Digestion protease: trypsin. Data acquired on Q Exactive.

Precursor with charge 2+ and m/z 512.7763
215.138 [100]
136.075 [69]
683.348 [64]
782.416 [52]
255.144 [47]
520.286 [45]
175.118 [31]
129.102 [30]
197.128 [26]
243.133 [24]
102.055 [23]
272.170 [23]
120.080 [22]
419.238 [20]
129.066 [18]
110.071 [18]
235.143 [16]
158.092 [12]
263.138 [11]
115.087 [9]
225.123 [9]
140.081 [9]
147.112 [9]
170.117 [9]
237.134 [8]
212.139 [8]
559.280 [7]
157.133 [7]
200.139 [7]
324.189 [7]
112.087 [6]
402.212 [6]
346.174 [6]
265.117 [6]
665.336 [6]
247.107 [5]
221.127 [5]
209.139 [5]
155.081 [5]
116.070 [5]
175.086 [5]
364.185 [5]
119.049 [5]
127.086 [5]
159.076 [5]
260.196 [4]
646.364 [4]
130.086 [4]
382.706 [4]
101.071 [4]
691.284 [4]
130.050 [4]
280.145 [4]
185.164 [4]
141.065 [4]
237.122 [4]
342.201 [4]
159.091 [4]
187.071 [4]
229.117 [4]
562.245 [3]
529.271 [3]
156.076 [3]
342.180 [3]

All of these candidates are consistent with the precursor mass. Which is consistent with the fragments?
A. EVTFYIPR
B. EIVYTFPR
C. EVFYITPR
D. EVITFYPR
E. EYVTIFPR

B

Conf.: 99%
Matched peaks:
* 215.138 = a2
* 136.075 = imm Y
* 683.348 = y5
* 782.416 = y6
* 255.144 = y2-NH3
* 520.286 = y4
* 175.118 = y1
* 243.133 = b2
* 102.055 = a1
* 272.170 = y2
* 120.080 = imm F
* 419.238 = y3
* 235.143 = VY-CO internal
* 158.092 = y1-NH3
* 263.138 = VY internal
* 225.123 = b2-H2O
* 324.189 = b3-H2O
* 112.087 = imm R-NH3
* 402.212 = y3-NH3
* 346.174 = TFP internal
* 265.117 = YT internal
* 665.336 = y5-H2O
* 247.107 = YT-H2O internal
* 364.185 = VYT internal
* 382.706 = y6-H2O 2+
* 237.122 = YT-CO internal
* 342.201 = b3
* 342.180 = y5 2+